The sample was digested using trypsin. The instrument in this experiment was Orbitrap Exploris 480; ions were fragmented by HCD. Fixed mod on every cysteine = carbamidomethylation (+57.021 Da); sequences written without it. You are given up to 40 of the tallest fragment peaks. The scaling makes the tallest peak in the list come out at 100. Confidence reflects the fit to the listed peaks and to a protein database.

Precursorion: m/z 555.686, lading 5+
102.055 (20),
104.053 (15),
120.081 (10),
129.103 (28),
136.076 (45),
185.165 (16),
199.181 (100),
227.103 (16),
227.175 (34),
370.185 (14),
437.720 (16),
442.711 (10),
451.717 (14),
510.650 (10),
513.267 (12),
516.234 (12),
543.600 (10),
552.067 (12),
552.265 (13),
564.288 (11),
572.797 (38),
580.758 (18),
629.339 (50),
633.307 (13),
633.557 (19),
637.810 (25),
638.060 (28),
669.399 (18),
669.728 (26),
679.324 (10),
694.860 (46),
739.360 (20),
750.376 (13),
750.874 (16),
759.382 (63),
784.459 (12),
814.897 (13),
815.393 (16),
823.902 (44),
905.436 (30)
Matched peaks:
102.055: immonium E
104.053: immonium M
136.076: immonium Y
199.181: a_2
227.103: internal-PE
227.175: b_2
513.267: internal-PEKGT
564.288: y_9-17^2+
572.797: y_9^2+
629.339: y_10^2+
679.324: y_16^3+
694.860: y_11^2+
750.376: y_12-18^2+
750.874: y_12-17^2+
759.382: y_12^2+
814.897: y_13-18^2+
815.393: y_13-17^2+
823.902: y_13^2+
905.436: y_14^2+
Candidate peptides:
#1 LLPEKGTPEYEEMINNHEKAYLR (0.90)
Modifications: none; Monoisotopic mass: 2773.3745 Da; Explained intensity: 63%; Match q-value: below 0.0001